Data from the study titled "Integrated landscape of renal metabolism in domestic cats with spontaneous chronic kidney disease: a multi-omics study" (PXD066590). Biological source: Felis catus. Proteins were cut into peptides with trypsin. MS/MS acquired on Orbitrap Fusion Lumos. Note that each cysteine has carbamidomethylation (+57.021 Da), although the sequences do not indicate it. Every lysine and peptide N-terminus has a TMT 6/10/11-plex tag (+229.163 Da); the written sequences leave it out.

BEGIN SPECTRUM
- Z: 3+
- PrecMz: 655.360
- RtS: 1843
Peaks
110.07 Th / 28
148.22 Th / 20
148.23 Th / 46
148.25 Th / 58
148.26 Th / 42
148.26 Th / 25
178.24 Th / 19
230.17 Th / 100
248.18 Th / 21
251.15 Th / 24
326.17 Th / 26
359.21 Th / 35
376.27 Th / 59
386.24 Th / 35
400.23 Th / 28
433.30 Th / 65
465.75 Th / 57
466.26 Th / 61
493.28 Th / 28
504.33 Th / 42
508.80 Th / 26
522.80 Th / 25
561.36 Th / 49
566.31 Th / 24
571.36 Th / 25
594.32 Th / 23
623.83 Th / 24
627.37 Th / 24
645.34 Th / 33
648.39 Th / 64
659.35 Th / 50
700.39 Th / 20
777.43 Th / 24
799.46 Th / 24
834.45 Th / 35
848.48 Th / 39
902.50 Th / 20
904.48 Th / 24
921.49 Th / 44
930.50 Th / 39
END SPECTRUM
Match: RDQAVMISGESGAGK (confidence 99%)
Modifications: only the fixed ones | Monoisotopic mass: 1963.0563 Da | Share of listed intensity explained: 55% | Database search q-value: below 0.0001 | Source protein: Myosin IC (MYO1C, A0ABI8ALD7) | Protein's organism: Felis catus | Residues the ladder does not order: R1-D2, Q3-A4
Annotated peaks: 376.27: y1 | 433.30: y2 | 504.33: y3 | 561.36: y4 | 648.39: y5 | 777.43: y6 | 834.45: y7 | 921.49: y8 | 251.15: b2²⁺ | 700.39: b4 | 799.46: b5 | 400.23: b5²⁺ | 930.50: b6 | 465.75: b6²⁺ | 594.32: b9²⁺ | 623.83: y11-H2O²⁺ | 902.50: a6 | 230.17: intact tag | 466.26: b6²⁺ iso1